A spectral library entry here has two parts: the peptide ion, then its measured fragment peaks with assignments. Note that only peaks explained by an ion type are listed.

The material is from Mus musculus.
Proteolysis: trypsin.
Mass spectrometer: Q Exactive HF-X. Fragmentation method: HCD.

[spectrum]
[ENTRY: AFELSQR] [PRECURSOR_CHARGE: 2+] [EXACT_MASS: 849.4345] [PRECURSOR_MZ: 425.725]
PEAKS
60.045 : 93% <imm S>
84.045 : 20% <imm E-H2O>
86.097 : 100% <imm L/I>
102.056 : 60% <imm E>
120.081 : 96% <imm F>
175.119 : 50% <y_1>
191.118 : 70% <a_2>
219.114 : 18% <b_2>
390.211 : 15% <y_3>
503.295 : 22% <y_4>
632.338 : 32% <y_5>
P(correct): 95%

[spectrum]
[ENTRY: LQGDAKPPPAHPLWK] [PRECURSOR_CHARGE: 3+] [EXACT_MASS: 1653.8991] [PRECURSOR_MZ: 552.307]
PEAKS
129.102 : 100% <y_1-H2O>
130.087 : 15% <y_1-NH3>
147.113 : 22% <y_1>
242.150 : 12% <b_2>
333.193 : 7% <y_2>
473.270 : 5% <y_8++>
521.797 : 12% <y_9++>
543.331 : 15% <y_4>
707.391 : 4% <y_13++>
762.908 : 4% <y_14-NH3++>
848.479 : 10% <y_7>
945.530 : 8% <y_8>
1042.582 : 31% <y_9>
P(correct): 99%

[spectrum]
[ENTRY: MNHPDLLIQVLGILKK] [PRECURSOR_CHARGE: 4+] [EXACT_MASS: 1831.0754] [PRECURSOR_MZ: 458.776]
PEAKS
129.102 : 84% <y_1-H2O>
130.087 : 13% <y_1-NH3>
147.112 : 20% <y_1>
171.113 : 10% <internal LG>
242.149 : 29% <internal IQ>
242.186 : 31% <internal LK>
252.110 : 12% <internal NH>
275.208 : 35% <y_2>
284.197 : 24% <internal LGI>
326.169 : 8% <internal PDL>
336.244 : 15% <y_6++>
383.149 : 26% <b_3>
388.291 : 30% <y_3>
397.280 : 6% <internal LGIL>
411.201 : 7% <b_7++>
439.254 : 9% <internal PDLL>
501.374 : 9% <y_4>
558.397 : 100% <y_5>
595.227 : 20% <b_5>
671.480 : 58% <y_6>
708.313 : 47% <b_6>
770.548 : 30% <y_7>
821.396 : 91% <b_7>
881.578 : 11% <y_8-NH3>
934.478 : 20% <b_8>
1062.544 : 12% <b_9>
P(correct): 99%

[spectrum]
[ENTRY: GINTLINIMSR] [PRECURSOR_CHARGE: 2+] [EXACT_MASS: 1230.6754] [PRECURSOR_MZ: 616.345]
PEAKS
86.097 : 87% <imm L/I>
87.056 : 14% <imm N>
104.053 : 20% <imm M>
143.118 : 81% <a_2>
171.113 : 31% <b_2>
175.119 : 24% <y_1>
216.098 : 23% <internal NT>
262.152 : 11% <y_2>
285.156 : 14% <b_3>
311.171 : 11% <internal INT-H2O>
329.182 : 8% <internal INT>
368.193 : 20% <b_4-H2O>
386.205 : 19% <b_4>
393.191 : 17% <y_3>
481.278 : 9% <b_5-H2O>
499.290 : 6% <b_5>
506.275 : 11% <y_4>
522.287 : 6% <y_9-H2O++>
620.319 : 51% <y_5>
733.402 : 100% <y_6>
846.486 : 37% <y_7>
947.533 : 22% <y_8>
1043.572 : 5% <y_9-H2O>
1044.555 : 8% <y_9-NH3>
1061.577 : 21% <y_9>
P(correct): 99%